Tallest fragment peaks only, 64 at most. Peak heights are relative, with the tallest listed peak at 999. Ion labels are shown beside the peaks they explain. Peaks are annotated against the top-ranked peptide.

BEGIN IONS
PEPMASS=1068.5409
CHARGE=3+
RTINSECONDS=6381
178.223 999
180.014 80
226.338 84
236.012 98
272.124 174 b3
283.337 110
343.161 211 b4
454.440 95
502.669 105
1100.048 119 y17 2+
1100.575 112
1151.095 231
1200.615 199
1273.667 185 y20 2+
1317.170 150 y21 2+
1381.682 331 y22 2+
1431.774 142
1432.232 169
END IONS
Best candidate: (ac)-ASAAVESFVTK(gg)QLDLLELERDAEVEER
Probability: 60%
Observed mass: 3202.601 Da

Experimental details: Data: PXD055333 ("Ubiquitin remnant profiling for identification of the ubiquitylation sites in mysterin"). The sample analysed here came from Homo sapiens. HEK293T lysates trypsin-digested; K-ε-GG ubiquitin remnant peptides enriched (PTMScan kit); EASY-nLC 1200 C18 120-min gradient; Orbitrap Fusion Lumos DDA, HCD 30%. Sample conditions: strain: HEK293T; material: cells; genotype: mysterin wild type overexpression; extract: K-ε-GG ubiquitin remnant peptide enrichment. Proteins were subjected to digestion with trypsin. Acquisition: HCD on Orbitrap Fusion Lumos.